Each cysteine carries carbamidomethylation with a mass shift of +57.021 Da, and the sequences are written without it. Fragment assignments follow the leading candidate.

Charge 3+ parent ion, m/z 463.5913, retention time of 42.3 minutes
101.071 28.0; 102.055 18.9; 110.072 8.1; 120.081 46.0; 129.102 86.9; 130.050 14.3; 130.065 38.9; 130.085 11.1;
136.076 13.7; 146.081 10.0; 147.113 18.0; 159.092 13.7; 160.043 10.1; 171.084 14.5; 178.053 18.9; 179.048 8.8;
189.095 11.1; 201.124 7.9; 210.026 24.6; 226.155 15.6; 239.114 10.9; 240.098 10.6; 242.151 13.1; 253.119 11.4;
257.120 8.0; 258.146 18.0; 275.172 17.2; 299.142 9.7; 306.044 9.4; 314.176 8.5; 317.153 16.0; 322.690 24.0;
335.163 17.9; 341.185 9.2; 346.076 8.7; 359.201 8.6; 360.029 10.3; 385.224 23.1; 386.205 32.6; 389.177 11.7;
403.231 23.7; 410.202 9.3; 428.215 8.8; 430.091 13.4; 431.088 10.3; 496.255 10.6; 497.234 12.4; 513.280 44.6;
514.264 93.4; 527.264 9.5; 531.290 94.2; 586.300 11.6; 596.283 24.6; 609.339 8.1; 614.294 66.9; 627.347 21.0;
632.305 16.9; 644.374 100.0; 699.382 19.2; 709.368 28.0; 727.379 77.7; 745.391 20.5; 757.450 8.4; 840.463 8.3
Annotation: 147.11 y1, 275.17 y2, 403.23 y3, 531.29 y4, 644.37 y5, 322.69 y5++, 632.31 b5, 745.39 b6, 129.10 y1-H2O, 130.09 y1-NH3, 258.15 y2-NH3, 386.21 y3-NH3, 513.28 y4-H2O, 514.26 y4-NH3, 627.35 y5-NH3, 314.18 y5-NH3++, 341.19 b3-H2O, 527.26 b4-H2O, 614.29 b5-H2O, 727.38 b6-H2O, 840.46 b7-H2O, 102.06 a1, 201.12 int SL, 242.15 int LQ, 101.07 imm Q, 159.09 imm W
Peptide call: ETKWSLLQQQK (very strong, 99%)
Elemental formula: C62H101N17O19 | Explained intensity: 61% | Bond coverage: 6 of 10 | Protein match: Keratin, type II cytoskeletal 8 (KRT8, P05787) | Organism: Homo sapiens

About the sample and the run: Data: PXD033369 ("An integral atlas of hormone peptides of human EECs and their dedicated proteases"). Source species: Homo sapiens. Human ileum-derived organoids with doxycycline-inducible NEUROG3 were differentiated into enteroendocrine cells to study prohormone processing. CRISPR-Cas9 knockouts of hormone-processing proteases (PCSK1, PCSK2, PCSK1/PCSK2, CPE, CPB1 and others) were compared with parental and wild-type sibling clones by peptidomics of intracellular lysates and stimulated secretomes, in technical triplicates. Sample details: genotype: wild type. The spectra come from peptides that were not subjected to protease digestion. MS used: Orbitrap Exploris 480.